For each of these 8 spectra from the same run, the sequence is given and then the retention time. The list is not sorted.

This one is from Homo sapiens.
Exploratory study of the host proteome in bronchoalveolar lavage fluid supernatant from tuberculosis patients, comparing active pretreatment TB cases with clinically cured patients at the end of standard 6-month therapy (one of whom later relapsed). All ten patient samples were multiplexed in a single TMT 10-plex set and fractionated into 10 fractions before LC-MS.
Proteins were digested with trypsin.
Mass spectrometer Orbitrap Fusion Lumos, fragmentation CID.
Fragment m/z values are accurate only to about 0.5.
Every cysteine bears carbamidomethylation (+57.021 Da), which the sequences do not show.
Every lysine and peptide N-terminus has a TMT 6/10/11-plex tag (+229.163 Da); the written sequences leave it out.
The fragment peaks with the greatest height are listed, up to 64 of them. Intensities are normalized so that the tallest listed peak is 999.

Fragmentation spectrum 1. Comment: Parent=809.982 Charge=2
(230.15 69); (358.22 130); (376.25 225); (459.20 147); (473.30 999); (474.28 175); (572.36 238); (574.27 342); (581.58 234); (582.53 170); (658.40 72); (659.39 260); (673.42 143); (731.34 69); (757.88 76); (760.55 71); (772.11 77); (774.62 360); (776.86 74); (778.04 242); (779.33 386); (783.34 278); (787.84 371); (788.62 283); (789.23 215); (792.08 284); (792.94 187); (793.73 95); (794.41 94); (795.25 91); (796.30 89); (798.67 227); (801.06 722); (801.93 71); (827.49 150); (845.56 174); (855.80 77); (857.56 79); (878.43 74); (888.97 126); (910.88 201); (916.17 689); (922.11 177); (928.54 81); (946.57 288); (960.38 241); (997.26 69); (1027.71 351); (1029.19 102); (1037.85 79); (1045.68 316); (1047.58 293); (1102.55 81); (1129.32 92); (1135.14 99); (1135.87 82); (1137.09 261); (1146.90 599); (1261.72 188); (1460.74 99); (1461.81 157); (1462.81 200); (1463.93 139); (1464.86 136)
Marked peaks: {"b1": 358.22, "y1": 376.25, "b2": 459.20, "y2": 473.30, "y2 iso1": 474.28, "b3": 572.36, "y3": 574.27, "b4": 659.39, "y4": 673.42, "y5": 774.62, "prec-H2O^2": 801.06, "b5-H2O": 827.49, "b5": 845.56, "b6-H2O": 928.54, "b6": 946.57, "y6": 960.38, "b7-H2O": 1027.71, "b7": 1045.68, "y7": 1047.58, "b8": 1146.90, "y9": 1261.72}
Sequences that fit:
- QTLSWTVTPK, very strong
Elution time: 72.3 minutes

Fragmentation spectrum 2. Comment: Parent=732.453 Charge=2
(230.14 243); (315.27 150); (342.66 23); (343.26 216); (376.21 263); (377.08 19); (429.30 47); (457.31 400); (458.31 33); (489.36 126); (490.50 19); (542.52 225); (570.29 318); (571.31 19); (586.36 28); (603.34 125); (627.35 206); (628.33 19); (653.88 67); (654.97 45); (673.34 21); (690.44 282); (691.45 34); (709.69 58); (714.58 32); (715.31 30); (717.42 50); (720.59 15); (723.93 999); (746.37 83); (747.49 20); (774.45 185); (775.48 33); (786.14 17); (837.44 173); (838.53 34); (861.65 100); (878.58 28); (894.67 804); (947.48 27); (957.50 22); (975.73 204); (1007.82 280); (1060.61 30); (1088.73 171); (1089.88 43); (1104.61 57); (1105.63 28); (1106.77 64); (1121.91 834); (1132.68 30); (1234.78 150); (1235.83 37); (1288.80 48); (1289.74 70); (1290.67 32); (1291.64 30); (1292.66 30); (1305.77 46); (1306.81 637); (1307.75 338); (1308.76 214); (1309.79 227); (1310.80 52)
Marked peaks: {"a1": 315.27, "b1": 343.26, "y1": 376.21, "y1 iso1": 377.08, "a2": 429.30, "b2": 457.31, "b2 iso1": 458.31, "y2": 489.36, "y2 iso1": 490.50, "a3": 542.52, "b3": 570.29, "b3 iso1": 571.31, "y3-NH3": 586.36, "y3": 603.34, "b4": 627.35, "b4 iso1": 628.33, "y4-NH3": 673.34, "y4": 690.44, "y4 iso1": 691.45, "prec-H2O^2": 723.93, "b5": 774.45, "b5 iso1": 775.48, "y5": 837.44, "y5 iso1": 838.53, "b6": 861.65, "y6": 894.67, "a7": 947.48, "b7-H2O": 957.50, "b7": 975.73, "y7": 1007.82, "a8": 1060.61, "b8": 1088.73, "b8 iso1": 1089.88, "y8-NH3": 1104.61, "y8-NH3 iso1": 1105.63, "y8": 1121.91}
Sequences that fit:
- INLGFSNLK, very strong
Elution time: 82.5 minutes

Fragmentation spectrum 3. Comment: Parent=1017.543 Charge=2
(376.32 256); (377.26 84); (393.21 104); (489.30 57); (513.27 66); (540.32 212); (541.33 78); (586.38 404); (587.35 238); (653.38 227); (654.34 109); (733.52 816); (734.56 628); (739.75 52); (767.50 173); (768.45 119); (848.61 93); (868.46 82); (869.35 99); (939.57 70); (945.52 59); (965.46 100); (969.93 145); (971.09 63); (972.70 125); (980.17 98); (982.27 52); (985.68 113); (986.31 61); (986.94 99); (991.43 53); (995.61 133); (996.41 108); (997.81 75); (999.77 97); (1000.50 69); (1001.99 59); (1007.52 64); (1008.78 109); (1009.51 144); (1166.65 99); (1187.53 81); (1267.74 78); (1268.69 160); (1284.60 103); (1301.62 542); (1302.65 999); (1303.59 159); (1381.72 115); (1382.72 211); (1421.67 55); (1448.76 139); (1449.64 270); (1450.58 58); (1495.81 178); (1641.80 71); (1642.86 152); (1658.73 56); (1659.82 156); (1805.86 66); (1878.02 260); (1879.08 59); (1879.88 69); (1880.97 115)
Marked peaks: {"y1": 376.32, "y1 iso1": 377.26, "b1": 393.21, "y2": 489.30, "b2": 540.32, "b2 iso1": 541.33, "y3": 586.38, "b3": 653.38, "b3 iso1": 654.34, "y4": 733.52, "b4": 767.50, "y5": 848.61, "b5": 868.46, "a6": 1000.50, "prec-H2O^2": 1008.78, "prec-NH3^2": 1009.51, "y8": 1166.65, "y9": 1267.74, "b9-NH3": 1284.60, "b9": 1301.62, "y10": 1381.72, "b10": 1448.76, "b12": 1658.73}
Sequences that fit:
- YFLNTCGTDFPIK, very strong
Elution time: 90.7 minutes

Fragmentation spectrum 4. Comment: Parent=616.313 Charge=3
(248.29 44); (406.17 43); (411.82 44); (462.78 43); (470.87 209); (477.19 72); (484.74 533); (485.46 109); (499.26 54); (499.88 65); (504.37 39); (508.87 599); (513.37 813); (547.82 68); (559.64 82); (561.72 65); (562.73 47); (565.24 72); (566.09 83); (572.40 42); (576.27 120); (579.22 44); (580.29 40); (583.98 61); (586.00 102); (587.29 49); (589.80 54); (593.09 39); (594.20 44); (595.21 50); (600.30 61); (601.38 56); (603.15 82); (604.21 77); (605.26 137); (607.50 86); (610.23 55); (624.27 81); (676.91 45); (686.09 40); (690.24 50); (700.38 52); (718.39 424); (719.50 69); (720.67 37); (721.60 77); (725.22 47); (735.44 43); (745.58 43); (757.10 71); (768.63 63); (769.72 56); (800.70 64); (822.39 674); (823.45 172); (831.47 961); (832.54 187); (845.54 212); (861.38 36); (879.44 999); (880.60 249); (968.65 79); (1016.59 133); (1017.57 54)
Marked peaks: {"y3": 406.17, "y7^2": 411.82, "y4": 477.19, "b6^2": 484.74, "y9^2": 508.87, "b7^2": 513.37, "b3-H2O": 587.29, "b3": 605.26, "y5": 624.27, "b4-H2O": 700.38, "b4": 718.39, "b4 iso1": 719.50, "b12^2": 757.10, "y7": 822.39, "y7 iso1": 823.45, "b5": 831.47, "b5 iso1": 832.54, "y8-H2O": 861.38, "y8": 879.44, "y8 iso1": 880.60, "b6": 968.65, "y9": 1016.59, "y9 iso1": 1017.57}
Sequences that fit:
- QCSILHGPTFAACR, very strong
Elution time: 55.5 minutes

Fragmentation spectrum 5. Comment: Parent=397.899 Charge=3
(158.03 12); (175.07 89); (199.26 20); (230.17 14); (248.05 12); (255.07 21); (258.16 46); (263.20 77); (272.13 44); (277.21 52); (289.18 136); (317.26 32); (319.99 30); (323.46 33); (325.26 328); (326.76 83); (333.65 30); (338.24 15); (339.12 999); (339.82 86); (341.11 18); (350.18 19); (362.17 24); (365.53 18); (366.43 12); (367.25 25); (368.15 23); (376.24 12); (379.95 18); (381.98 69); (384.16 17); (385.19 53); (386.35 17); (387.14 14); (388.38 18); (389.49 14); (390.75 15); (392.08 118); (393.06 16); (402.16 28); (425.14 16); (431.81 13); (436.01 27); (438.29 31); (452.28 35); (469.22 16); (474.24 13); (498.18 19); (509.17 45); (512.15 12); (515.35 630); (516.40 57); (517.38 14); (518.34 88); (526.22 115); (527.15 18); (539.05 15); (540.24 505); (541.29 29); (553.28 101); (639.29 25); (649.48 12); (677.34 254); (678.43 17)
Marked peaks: {"y1": 175.07, "y4^2": 258.16, "y2-NH3": 272.13, "y2": 289.18, "y5^2": 326.76, "b3^2": 339.12, "y3-NH3": 385.19, "y3-NH3 iso1": 386.35, "prec-H2O^3": 392.08, "y3": 402.16, "b5^2": 452.28, "y4": 515.35, "y4 iso1": 516.40, "b2": 540.24, "b2 iso1": 541.29, "b3": 677.34, "b3 iso1": 678.43}
Sequences that fit:
- YFHLINR, very strong
Elution time: 56.7 minutes

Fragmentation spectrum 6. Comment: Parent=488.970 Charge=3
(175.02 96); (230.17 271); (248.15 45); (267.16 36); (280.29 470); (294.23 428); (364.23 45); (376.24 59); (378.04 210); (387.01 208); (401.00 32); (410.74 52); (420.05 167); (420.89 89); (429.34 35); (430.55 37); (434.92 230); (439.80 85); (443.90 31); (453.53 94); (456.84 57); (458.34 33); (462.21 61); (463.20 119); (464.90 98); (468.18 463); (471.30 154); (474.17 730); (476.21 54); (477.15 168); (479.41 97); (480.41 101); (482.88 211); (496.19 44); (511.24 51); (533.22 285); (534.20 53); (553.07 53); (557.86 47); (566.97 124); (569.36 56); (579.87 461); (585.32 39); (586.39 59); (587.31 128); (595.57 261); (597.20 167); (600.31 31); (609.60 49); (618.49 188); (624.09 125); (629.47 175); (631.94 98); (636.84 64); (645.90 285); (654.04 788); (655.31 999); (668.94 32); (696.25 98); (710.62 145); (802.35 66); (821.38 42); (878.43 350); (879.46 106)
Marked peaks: {"y1": 175.02, "b1^2": 294.23, "b4^2": 434.92, "y8^2": 439.80, "y4": 496.19, "b6^2": 566.97, "b1": 587.31, "b7^2": 595.57, "y5": 597.20, "b8^2": 645.90, "y8": 878.43, "y8 iso1": 879.46}
Sequences that fit:
- KPAITYGTR, very strong
Elution time: 44.6 minutes

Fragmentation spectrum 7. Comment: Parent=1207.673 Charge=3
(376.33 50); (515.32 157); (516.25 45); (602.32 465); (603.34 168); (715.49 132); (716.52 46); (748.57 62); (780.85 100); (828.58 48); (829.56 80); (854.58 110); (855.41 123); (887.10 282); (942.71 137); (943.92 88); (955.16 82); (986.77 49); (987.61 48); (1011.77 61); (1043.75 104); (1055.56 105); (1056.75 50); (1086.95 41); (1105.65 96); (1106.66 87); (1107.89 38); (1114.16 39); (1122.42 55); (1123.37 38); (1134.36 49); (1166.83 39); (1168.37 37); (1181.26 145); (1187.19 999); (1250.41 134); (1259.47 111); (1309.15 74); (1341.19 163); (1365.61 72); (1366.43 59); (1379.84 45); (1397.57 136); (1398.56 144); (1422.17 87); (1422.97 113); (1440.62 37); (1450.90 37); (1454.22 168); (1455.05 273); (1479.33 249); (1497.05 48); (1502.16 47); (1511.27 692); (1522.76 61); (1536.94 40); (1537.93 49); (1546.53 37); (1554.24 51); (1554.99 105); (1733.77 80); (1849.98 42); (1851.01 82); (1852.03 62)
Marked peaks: {"y1": 376.33, "b3": 515.32, "b3 iso1": 516.25, "y3": 602.32, "y3 iso1": 603.34, "y4": 715.49, "y4 iso1": 716.52, "b10^2": 780.85, "y5": 828.58, "b6": 829.56, "y6 or b7": 942.71, "b14^2": 986.77, "b8": 1055.56, "b8 iso1": 1056.75, "b16^2": 1086.95, "y7": 1105.65, "b17^2": 1122.42, "b22^2": 1397.57, "b23^2": 1454.22, "y12": 1536.94, "y24^2": 1554.24, "y15": 1849.98}
Sequences that fit:
- AVDQSVLLM(ox)KPDAELSASSVYNLLPEK, very strong
Elution time: 98.6 minutes

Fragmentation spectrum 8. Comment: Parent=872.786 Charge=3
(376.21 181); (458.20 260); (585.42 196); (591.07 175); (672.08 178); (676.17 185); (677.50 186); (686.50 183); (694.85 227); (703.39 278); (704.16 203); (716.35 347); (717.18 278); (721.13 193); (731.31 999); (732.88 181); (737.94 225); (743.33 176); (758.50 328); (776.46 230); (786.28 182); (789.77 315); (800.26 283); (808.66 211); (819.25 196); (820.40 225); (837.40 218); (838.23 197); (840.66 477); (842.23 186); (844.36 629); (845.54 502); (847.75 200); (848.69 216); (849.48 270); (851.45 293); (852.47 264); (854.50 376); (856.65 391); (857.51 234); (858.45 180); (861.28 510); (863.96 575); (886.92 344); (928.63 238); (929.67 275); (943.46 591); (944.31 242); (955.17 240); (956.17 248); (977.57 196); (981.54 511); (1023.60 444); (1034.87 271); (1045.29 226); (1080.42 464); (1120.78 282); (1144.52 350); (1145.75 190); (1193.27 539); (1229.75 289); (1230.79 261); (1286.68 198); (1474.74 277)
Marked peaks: {"y4": 458.20, "b3": 585.42, "y6": 731.31, "y12^2": 737.94, "b5": 800.26, "y7": 844.36, "b14^2": 886.92, "b7": 928.63, "b15^2": 943.46, "y8": 981.54, "b16^2": 1023.60, "b17^2": 1080.42, "y9": 1144.52, "b19^2": 1193.27, "b10": 1229.75, "b10 iso1": 1230.79, "b11": 1286.68, "y12": 1474.74}
Sequences that fit:
- ELLSQGATLSGWYHLCLPEGR, very strong
Elution time: 92.7 minutes